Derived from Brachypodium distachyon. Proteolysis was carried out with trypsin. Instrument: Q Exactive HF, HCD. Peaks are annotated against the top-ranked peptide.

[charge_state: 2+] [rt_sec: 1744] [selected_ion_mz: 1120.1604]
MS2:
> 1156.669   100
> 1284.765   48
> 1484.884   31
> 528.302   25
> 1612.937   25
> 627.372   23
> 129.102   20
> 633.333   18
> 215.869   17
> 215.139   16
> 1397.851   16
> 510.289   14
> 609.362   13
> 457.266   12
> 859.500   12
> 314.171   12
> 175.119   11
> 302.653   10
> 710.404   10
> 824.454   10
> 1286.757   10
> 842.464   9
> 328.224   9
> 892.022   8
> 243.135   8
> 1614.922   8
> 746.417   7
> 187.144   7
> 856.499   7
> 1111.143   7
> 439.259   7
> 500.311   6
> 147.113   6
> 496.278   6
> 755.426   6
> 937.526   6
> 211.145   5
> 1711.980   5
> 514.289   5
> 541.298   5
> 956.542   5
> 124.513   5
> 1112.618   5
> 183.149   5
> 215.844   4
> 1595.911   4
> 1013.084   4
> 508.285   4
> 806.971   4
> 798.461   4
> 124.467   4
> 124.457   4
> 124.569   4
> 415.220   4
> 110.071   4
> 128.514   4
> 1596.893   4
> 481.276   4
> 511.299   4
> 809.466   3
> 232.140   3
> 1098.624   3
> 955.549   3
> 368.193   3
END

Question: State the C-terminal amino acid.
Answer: Arginine (R)

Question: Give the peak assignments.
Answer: y1 175.12, y2 232.14, y7 633.33, y8 746.42, y9 859.50, y12 1156.67, y13 1284.77, y14 1397.85, y15 1484.88, y16 1612.94, y16++ 806.97, y17++ 856.50, y18++ 892.02, y19++ 956.54, y20++ 1013.08, b2 215.14, b3 328.22, b4 457.27, b5 528.30, b6 627.37, b7 755.43, b8 842.46, b9 955.55, y16-NH3 1595.91, y16-NH3++ 798.46, b4-H2O 439.26, b5-H2O 510.29, b6-H2O 609.36, b8-H2O 824.45, b9-H2O 937.53, a2 187.14, a5 500.31, precursor-H2O++ 1111.14, LE internal 243.14, LEA internal 314.17

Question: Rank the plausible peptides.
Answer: TLLEAVQSIKPTVLIGTSGVGR
Conf.: 99%